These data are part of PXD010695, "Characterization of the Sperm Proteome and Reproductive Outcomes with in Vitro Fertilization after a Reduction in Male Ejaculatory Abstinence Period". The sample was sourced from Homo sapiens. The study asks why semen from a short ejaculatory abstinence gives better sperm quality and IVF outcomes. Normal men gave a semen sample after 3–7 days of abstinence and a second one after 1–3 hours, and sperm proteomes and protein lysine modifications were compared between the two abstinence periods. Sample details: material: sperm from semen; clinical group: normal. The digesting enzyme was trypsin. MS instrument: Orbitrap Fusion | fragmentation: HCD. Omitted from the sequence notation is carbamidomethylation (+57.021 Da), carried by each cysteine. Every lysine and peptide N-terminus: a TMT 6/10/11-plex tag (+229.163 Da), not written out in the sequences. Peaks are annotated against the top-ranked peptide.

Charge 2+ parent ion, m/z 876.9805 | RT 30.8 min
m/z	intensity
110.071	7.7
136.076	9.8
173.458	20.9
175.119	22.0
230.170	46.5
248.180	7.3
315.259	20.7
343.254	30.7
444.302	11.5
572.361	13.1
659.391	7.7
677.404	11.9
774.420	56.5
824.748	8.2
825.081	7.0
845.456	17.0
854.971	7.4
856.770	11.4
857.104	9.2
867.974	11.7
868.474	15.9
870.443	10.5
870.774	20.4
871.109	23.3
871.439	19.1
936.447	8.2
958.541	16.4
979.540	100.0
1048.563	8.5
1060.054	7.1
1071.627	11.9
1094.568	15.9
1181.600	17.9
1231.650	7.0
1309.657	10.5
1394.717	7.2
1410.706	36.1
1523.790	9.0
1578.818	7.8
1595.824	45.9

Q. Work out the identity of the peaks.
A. Y immonium (136.076), y1 (175.119), whole tag (230.170), a1 (315.259), b1 (343.254), b2 (444.302), b3 (572.361), b4 (659.391), b5 (774.420), b6 (845.456), precursor-H2O^2+ (867.974), precursor-NH3^2+ (868.474), b7 (958.541), y8 (979.540), b8 (1071.627), y9 (1094.568), y10 (1181.600), b9 (1231.650), y11 (1309.657), b10 (1394.717), y12 (1410.706)

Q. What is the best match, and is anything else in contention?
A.
1. ITQSN[Deamidated]AILCYIAR - firm